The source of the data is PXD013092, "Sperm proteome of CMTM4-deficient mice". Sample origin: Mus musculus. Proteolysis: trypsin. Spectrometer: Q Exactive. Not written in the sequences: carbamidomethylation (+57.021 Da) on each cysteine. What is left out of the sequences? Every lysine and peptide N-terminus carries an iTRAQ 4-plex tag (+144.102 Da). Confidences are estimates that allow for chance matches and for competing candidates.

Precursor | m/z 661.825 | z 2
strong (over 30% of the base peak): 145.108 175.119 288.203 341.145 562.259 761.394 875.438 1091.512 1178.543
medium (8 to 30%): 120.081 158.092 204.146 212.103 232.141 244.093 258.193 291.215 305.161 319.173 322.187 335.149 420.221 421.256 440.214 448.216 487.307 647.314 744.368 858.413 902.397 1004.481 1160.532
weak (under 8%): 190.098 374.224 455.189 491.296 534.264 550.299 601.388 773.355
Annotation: 175.119 -> y1+; 322.187 -> y2+; 421.256 -> y3+; 550.299 -> y4+; 761.394 -> y6+; 875.438 -> y7+; 1004.481 -> y8+; 1091.512 -> y9+; 232.141 -> b1+; 319.173 -> b2+; 448.216 -> b3+; 562.259 -> b4+; 773.355 -> b6+; 902.397 -> b7+; 158.092 -> y1-NH3+; 305.161 -> y2-NH3+; 647.314 -> y5-NH3+; 744.368 -> y6-NH3+; 858.413 -> y7-NH3+; 204.146 -> a1+; 420.221 -> a3+; 534.264 -> a4+; 212.103 -> internal-NP; 244.093 -> internal-EN; 341.145 -> internal-ENP; 440.214 -> internal-PNEV; 455.189 -> internal-ENPN; 120.081 -> imm. F; 145.108 -> cleaved tag
Putative peptide: SSENPNEVFR (very strong, 99%)
Formula: C53[13C]3H87N16[15N]O20
Calculated monoisotopic mass: 1321.6384 Da
Share of listed intensity explained: 72%
Source protein: Ubiquitin carboxyl-terminal hydrolase 5 (Usp5, P56399)
Species: Mus musculus
Order taken from the database: P5-N6